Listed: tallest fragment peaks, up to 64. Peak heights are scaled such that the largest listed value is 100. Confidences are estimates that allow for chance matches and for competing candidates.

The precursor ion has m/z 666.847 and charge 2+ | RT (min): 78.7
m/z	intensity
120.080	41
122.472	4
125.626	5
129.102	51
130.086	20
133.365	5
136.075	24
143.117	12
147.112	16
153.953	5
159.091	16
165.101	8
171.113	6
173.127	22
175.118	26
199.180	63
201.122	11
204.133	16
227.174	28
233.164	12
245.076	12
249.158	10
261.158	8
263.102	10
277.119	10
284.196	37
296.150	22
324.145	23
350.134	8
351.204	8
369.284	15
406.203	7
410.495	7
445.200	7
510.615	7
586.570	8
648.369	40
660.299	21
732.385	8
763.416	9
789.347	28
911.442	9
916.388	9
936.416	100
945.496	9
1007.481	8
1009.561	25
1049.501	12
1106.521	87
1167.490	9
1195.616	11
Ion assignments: 175.118 y1, 660.299 y5, 789.347 y6, 936.416 y7, 1049.501 y8, 1106.521 y9, 227.174 b2, 284.196 b3, 199.180 a2, 143.117 internal LG-28, 171.113 internal LG, 233.164 internal IF-28, 261.158 internal IF, 277.119 internal FE, 120.080 F immonium
Call: LLGIFEQNQDR
Confidence in the match: 99%
Mods: none; Formula: C58H93N17O19; Calculated mass: 1331.6834 Da; Matched intensity: 50%; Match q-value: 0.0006

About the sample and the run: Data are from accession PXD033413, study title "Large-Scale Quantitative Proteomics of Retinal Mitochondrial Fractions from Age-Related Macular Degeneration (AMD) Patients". Sample source (organism): Homo sapiens. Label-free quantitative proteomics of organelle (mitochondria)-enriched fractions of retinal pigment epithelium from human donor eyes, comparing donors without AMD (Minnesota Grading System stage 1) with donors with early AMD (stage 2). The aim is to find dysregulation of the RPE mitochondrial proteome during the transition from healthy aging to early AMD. Experimental condition: material: retinal pigment epithelium, organelle-enriched fraction; clinical group: no AMD (Minnesota Grading System stage 1). The proteins had been digested by trypsin. The instrument in this experiment was Orbitrap Fusion Lumos.